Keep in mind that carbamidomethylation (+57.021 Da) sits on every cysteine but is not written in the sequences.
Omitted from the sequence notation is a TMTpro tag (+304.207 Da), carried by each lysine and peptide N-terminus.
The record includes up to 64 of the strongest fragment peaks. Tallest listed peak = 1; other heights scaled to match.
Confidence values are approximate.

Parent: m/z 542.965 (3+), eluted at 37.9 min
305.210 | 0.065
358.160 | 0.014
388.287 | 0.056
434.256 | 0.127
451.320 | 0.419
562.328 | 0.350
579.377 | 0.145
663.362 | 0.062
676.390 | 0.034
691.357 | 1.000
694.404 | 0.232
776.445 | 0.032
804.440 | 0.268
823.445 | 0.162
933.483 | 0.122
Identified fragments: 451.320: y1 +K, 579.377: y2 +Q, 694.404: y3 +D, 823.445: y4 +E, 434.256: b1 +E, 691.357: b3 +QE, 804.440: b4 +I, 933.483: b5 +E, 676.390: y3-H2O, 663.362: a3, 776.445: a4, 358.160: internal IED
ID: EQEIEDQK, confident
Modifications: only the fixed ones; Chemical formula: C57[13C]14H117N13[15N]4O25; Calculated monoisotopic mass: 1625.8758 Da; Share of listed intensity explained: 85%; Bond coverage: 6 of 7; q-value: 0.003; From protein: Serine palmitoyltransferase 1 (SPTLC1, O15269); Protein's organism: Homo sapiens; Precursor neutral mass: 1625.873 Da

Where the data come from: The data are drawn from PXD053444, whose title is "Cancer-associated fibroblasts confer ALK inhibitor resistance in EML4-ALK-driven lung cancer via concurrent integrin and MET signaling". Source species: Homo sapiens. The study asks how cancer-associated fibroblasts make EML4-ALK-driven non-small cell lung cancer cells resistant to ALK kinase inhibitors. Cell-type-specific labelling with amino acid precursors (CTAP) was combined with TMTpro 16-plex expression proteomics to compare cancer cells in monoculture and in coculture with fibroblasts, treated with vehicle (DMSO) or an ALK inhibitor, with 4 replicates each. All runs here are high-pH fractions of one multiplexed pool. Protein cleavage by trypsin. Source instrument: Q Exactive.